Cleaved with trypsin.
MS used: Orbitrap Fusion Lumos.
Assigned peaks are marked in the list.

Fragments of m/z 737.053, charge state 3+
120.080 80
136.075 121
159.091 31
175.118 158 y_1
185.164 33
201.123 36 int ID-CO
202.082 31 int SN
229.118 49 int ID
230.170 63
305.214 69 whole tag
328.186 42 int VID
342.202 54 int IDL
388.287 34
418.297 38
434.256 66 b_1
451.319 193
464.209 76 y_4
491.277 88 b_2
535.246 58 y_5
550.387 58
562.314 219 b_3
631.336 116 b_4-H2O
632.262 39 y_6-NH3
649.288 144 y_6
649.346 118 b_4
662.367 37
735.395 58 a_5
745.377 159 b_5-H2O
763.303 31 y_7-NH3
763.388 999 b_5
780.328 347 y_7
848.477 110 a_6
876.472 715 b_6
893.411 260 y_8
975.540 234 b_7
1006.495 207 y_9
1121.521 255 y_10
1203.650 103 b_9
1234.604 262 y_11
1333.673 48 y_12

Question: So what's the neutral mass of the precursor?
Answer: 2208.137 Da, obtained as 3 × (m/z − 1.00728).

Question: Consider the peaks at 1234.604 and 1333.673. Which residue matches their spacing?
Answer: Observed 99.069, residue mass 99.068, matched to valine (V).

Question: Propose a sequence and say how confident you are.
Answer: [+304.2071]-EGASNLVIDLIMNASSDR
Confidence: almost certain, 99%

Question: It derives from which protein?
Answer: Inositol 1,4,5-trisphosphate-gated calcium channel ITPR1 (Itpr1, P11881), residues 1801 to 1818.

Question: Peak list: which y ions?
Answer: y1, y4, y5, y6, y7, y8, y9, y10, y11 and y12.

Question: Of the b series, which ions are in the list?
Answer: b1, b2, b3, b4, b5, b6, b7 and b9.

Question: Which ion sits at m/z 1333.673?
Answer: The peak at m/z 1333.673 is the ion y_12, which here means the last 12 residues (VIDLIMNASSDR), charge 1+.